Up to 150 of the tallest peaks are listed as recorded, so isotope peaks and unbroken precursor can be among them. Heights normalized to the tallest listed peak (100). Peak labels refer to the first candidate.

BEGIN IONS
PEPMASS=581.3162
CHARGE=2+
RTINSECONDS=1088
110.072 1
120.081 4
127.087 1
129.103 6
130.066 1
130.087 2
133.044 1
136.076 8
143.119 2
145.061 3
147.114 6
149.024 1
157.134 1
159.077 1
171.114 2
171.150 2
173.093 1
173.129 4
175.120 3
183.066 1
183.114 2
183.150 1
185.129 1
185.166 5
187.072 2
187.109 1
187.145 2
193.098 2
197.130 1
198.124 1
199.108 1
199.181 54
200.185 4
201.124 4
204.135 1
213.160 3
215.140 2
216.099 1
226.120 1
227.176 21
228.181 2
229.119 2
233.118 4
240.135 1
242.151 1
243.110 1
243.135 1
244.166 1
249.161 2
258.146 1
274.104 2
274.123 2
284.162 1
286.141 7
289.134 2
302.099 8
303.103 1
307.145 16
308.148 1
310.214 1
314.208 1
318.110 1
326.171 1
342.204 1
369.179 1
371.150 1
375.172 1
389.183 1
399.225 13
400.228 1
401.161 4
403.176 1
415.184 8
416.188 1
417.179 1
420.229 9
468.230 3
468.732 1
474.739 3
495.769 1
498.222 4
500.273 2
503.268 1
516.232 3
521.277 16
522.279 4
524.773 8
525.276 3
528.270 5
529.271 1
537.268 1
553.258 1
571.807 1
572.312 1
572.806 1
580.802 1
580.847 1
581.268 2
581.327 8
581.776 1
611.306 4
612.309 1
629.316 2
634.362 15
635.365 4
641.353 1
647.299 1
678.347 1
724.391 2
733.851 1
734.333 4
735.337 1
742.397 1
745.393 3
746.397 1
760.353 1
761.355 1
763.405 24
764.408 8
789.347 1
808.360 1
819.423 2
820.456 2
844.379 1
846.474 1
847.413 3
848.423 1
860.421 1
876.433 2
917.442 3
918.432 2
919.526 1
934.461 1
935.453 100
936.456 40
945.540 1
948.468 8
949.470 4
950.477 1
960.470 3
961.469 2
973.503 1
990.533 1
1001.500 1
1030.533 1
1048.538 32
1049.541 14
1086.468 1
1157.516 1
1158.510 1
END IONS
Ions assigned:
  129.103 y1-H2O
  130.087 y1-NH3
  133.044 imm C(cam)
  147.114 y1
  187.145 LT-CO internal
  197.130 LT-H2O internal
  199.181 a2
  200.185 a2 isotope
  215.140 LT internal
  227.176 b2
  228.181 b2 isotope
  243.135 EL internal
  258.146 LD(+57.02)-CO internal
  274.104 D(+57.02)E-CO internal
  274.123 LC(+57.02) internal
  286.141 LD(+57.02) internal
  289.134 y2-H2O
  302.099 D(+57.02)E internal
  303.103 D(+57.02)E internal isotope
  307.145 y2
  308.148 y2 isotope
  375.172 TLC(+57.02) internal
  399.225 b3
  400.228 b3 isotope
  415.184 LD(+57.02)E internal
  416.188 LD(+57.02)E internal isotope
  420.229 y3
  468.230 y7 2+
  468.732 y7 2+ isotope
  500.273 a4
  503.268 y4-H2O
  516.232 D(+57.02)ELT internal
  521.277 y4
  522.279 y4 isotope
  524.773 y8 2+
  525.276 y8 2+ isotope
  528.270 b4
  529.271 b4 isotope
  634.362 y5
  635.365 y5 isotope
  641.353 b5
  724.391 b6-H2O
  742.397 b6
  745.393 y6-H2O
  746.397 y6-H2O isotope
  763.405 y6
  764.408 y6 isotope
  917.442 y7-H2O
  918.432 y7-NH3
  935.453 y7
  936.456 y7 isotope
  1030.533 y8-H2O
  1048.538 y8
  1049.541 y8 isotope
Top candidate: ILD(+57.02)ELTLC(+57.02)K
Confidence: moderate
Other candidates: LLD(+57.02)ELTLC(+57.02)K (very low)
The I/L forms fit the peaks equally well.
Precursor neutral mass: 1160.618 Da

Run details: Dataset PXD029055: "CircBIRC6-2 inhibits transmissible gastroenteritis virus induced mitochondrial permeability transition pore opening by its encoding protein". The sample material stems from Sus scrofa domesticus. Recorded for this sample: strain: IPEC-J2; material: cells; genotype: overexpression of Flag-BIRC6-236aa; treatment: TGEV infection; dose: 1 MOI; time: 12 h after infection; extract: IgG control immunoprecipitate. Digestion: trypsin. The mass spectrometer used was Orbitrap Fusion Lumos, with HCD as the fragmentation method.